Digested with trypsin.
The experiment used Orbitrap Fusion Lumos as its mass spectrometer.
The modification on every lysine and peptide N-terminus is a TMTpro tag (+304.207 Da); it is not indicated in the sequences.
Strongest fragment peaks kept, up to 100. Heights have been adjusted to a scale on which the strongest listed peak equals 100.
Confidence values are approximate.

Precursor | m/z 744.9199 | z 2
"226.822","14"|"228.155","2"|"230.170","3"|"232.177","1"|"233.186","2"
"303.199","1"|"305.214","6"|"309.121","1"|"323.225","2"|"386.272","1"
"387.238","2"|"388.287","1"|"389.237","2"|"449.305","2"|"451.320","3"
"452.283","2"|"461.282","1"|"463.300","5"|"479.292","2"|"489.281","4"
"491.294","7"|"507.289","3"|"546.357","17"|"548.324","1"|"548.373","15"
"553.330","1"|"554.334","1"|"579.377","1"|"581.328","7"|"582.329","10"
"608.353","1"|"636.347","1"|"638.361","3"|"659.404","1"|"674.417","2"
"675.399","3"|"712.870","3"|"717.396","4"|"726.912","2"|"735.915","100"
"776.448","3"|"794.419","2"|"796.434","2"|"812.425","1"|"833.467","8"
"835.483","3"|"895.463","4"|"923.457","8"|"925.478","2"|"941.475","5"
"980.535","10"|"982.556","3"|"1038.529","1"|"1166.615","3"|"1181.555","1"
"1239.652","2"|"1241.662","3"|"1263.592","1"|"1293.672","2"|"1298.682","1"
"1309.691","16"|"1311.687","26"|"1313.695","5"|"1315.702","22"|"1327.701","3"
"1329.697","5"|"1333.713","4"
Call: W[Oxidation]FGTEPK
Chance of being right: 75%
Explained peaks: parent-H2O^2 at 735.915; y2 at 548.373; b5-H2O at 923.457; tag ion at 305.214; b5 at 941.475; y1 at 451.320; y6 at 982.556; b1 at 507.289; y5 at 835.483; b4-H2O at 794.419; a1 at 479.292; b4 at 812.425; b2-H2O at 636.347; b6 at 1038.529; y3-H2O at 659.404